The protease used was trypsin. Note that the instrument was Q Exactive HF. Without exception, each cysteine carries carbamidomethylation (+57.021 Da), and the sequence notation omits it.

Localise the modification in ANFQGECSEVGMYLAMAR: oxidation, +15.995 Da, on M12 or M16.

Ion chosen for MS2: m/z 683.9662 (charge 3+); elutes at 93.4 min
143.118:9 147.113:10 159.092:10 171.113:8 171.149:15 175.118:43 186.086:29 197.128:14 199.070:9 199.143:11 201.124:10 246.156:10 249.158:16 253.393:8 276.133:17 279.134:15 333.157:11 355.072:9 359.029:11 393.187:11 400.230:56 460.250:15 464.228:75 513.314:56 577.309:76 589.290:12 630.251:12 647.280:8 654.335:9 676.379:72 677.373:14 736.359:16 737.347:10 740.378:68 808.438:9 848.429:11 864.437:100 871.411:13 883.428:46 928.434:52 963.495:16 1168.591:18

y_4 at 464.228, y_5 at 577.309 and y_6 at 740.378 can be explained by M16 but not by M12. The modification is on M16: ANFQGECSEVGMYLAM(ox)AR.

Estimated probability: 0.99
Ions assigned: 864.437 y_8-CH4SO, 577.309 y_5, 464.228 y_4, 676.379 y_6-CH4SO, 740.378 y_6, 513.314 y_5-CH4SO, 400.230 y_4-CH4SO, 928.434 y_8, 175.118 y_1, 186.086 b_2, 871.411 y_7, 630.251 b_6-NH3, 393.187 y_3, 333.157 b_3, 246.156 y_2, 647.280 b_6